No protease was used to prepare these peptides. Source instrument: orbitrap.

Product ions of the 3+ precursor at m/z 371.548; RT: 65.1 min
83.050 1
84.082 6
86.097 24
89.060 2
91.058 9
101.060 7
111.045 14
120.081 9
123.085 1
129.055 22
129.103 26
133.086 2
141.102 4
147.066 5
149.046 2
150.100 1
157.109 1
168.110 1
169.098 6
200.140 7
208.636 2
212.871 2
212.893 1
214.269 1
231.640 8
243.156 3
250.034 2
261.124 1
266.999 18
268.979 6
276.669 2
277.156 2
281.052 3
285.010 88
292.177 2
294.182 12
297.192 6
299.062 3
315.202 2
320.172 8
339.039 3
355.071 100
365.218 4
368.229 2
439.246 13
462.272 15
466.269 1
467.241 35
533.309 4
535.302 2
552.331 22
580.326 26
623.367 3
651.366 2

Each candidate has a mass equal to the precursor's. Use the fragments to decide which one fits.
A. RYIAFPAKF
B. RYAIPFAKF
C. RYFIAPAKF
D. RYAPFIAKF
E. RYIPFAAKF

Candidate C.

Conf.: 0.99
Peak annotations: 467.241 is b(3); 580.326 is b(4); 86.097 is imm. L/I; 552.331 is a(4); 462.272 is y(4); 439.246 is a(3); 294.182 is y(2); 120.081 is imm. F; 231.640 is y(4)²⁺; 320.172 is b(2); 297.192 is internal PAK; 84.082 is imm. K-NH3; 533.309 is y(5); 365.218 is y(3); 623.367 is a(5); 651.366 is b(5); 277.156 is y(2)-NH3; 292.177 is a(2); 368.229 is internal APAK